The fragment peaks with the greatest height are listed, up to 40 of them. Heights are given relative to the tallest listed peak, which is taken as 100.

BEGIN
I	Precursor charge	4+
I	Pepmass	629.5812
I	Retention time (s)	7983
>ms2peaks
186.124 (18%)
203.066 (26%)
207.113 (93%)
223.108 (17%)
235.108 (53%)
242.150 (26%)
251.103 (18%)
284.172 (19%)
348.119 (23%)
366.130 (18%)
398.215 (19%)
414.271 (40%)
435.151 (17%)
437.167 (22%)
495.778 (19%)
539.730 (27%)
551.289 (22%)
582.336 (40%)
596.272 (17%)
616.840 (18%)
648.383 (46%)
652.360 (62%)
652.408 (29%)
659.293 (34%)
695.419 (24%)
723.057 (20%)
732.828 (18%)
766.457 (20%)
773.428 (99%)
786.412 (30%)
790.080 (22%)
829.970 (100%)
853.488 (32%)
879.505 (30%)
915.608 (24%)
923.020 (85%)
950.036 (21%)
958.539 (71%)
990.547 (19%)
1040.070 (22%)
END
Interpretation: FSDSYASVIKALEHSALAIN[Deamidated]HKL
Confidence: high
Modified residues: deamidation on N20 | Monoisotopic mass: 2514.3118 Da | Error: -6.4 ppm | Explained intensity: 46% | Backbone bonds with an ion: 8 of 22 | Protein's organism: Homo sapiens
Labelled peaks:
773.43: y14^2
829.97: y15^2
879.51: y16^2
923.02: y17^2
958.54: y18^2
1040.07: y19^2
790.08: y22^3
235.11: b2
437.17: b4
950.04: y18-NH3^2
207.11: a2

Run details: The sample comes from Homo sapiens. MS2 fragmentation method: HCD.